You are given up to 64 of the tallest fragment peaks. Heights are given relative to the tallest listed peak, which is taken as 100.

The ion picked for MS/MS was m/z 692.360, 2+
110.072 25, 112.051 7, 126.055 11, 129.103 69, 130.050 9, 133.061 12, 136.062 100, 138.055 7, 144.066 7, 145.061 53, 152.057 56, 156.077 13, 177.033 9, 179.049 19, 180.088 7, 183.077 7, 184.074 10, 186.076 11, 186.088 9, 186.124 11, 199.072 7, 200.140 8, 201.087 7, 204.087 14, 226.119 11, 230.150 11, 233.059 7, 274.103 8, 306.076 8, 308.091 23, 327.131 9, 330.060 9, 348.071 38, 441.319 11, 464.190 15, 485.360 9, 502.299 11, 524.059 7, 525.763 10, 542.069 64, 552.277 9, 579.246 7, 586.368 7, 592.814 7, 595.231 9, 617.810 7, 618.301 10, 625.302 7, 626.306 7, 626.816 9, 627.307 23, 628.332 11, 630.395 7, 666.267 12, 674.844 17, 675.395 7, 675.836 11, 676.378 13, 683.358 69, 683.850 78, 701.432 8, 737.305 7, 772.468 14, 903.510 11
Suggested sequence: QAGSHMAAKGKANL
Certainty: secure
Other contenders: none found
Modified residues: none; Backbone bonds with an ion: 8 of 13; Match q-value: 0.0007; Protein match: Catalase (Cat, P24270); Protein positions: 514-527; Neutral mass: 1382.705 Da; Residues the ladder does not order: G3-H5, G10-N13
Fragment assignments:
683.85,parent-NH3++
683.36,parent-H2O++
110.07,immonium H
464.19,b5-NH3
772.47,y8
666.27,b7-NH3
502.30,y5
628.33,y13++
903.51,y9
618.30,b13-NH3++
525.76,b11-NH3++
327.13,b4-NH3
595.23,b6-NH3
626.82,b13++
701.43,y7
630.40,y6
617.81,b13-H2O++
183.08,b2-NH3
737.31,b8-NH3
592.81,y12++

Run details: The specimen is from Mus musculus. The peptides under study were measured in the absence of a protease digestion step. Fragmentation: HCD.